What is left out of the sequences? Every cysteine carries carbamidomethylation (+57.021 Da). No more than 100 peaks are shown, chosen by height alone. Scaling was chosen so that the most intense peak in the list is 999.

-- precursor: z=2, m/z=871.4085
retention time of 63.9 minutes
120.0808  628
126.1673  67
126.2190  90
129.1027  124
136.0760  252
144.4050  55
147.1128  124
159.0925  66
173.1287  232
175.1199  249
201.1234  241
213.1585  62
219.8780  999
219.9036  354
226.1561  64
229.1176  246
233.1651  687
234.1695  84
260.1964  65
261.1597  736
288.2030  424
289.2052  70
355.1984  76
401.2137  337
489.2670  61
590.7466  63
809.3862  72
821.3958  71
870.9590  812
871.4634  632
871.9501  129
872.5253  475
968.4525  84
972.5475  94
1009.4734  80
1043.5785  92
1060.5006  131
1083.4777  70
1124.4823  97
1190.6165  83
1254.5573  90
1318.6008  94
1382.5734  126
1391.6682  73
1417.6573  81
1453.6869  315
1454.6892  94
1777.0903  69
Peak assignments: 120.0808 imm. F, 129.1027 y1-H2O, 147.1128 y1, 233.1651 a2, 234.1695 a2 13C, 260.1964 y2, 261.1597 b2, 489.2670 b4, 809.3862 y7, 1009.4734 y9, 1060.5006 y10-CH4SO, 1124.4823 y10, 1382.5734 y12
Top candidate: FLVEEDAEAMM(+15.99)AELK
Posterior probability: 50%
Runners-up: FLVEEDAEAM(+15.99)MAELK [45%]
Same sequence; the site is what is uncertain.
Protein's organism: Drosophila melanogaster

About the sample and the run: The sample is from Drosophila melanogaster. The sample: material: flight muscle. Enzyme used for proteolysis: trypsin. Acquisition details: instrument Q Exactive HF, fragmentation HCD.